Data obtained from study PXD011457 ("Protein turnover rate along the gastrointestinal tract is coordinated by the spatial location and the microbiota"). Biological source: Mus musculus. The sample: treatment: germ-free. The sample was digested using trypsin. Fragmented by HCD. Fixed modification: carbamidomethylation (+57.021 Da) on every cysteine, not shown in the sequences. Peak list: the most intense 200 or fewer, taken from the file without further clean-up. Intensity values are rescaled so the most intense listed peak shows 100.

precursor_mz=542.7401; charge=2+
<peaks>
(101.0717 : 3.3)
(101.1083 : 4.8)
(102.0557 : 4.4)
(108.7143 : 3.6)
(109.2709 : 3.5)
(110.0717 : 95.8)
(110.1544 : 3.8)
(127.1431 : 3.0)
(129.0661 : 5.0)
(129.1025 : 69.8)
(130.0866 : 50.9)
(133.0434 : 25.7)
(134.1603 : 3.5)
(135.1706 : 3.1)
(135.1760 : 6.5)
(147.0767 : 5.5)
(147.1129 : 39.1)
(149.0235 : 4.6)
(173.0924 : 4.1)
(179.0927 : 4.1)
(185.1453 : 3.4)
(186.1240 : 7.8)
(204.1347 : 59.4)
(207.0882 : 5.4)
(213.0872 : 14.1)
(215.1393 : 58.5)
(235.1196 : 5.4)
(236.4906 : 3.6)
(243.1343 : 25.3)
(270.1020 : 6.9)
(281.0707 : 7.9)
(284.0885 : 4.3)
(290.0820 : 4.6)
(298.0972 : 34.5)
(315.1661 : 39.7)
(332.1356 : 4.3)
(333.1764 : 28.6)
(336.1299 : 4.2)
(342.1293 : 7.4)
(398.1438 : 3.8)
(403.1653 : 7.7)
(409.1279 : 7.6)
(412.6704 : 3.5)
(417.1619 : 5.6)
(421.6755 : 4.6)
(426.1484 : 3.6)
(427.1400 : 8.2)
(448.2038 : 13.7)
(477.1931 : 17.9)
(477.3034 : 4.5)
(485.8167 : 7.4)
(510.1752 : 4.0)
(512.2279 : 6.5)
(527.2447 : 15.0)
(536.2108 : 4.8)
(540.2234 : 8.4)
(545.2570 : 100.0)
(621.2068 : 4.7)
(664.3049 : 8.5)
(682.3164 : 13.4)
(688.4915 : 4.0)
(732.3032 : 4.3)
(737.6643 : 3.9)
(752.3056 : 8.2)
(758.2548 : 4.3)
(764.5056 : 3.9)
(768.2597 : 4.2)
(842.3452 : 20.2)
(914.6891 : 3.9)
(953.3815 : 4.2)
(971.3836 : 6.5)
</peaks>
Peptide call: IECHPDEGK
ID confidence: 99%
Mods: only the fixed ones
Formula: C44H69N13O17S
Monoisotopic mass: 1083.4655 Da
Intensity explained: 85%
Bond coverage: 8 of 8
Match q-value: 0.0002
Protein: Mucin-2 (Muc2, Q80Z19)
Location: 1217-1225
Taxon: Mus musculus
Measured neutral mass: 1083.466 Da
Residues the ladder does not order: none
Ions assigned: 147.1129 -> y1; 204.1347 -> y2; 333.1764 -> y3; 448.2038 -> y4; 545.2570 -> y5; 682.3164 -> y6; 842.3452 -> y7; 421.6755 -> y7++; 971.3836 -> y8; 243.1343 -> b2; 403.1653 -> b3; 540.2234 -> b4; 752.3056 -> b6; 129.1025 -> y1-H2O; 130.0866 -> y1-NH3; 186.1240 -> y2-H2O; 315.1661 -> y3-H2O; 527.2447 -> y5-H2O; 664.3049 -> y6-H2O; 412.6704 -> y7-H2O++; 953.3815 -> y8-H2O; 477.1931 -> y8-H2O++; 215.1393 -> a2; 512.2279 -> a4; 213.0872 -> int(PD); 235.1196 -> int(HP); 270.1020 -> int(CH-CO); 290.0820 -> int(EC); 298.0972 -> int(CH); 342.1293 -> int(PDE); 409.1279 -> int(ECH-H2O); 427.1400 -> int(ECH); 510.1752 -> int(CHPD); 101.1083 -> imm K; 102.0557 -> imm E; 110.0717 -> imm H; 133.0434 -> imm C(cam)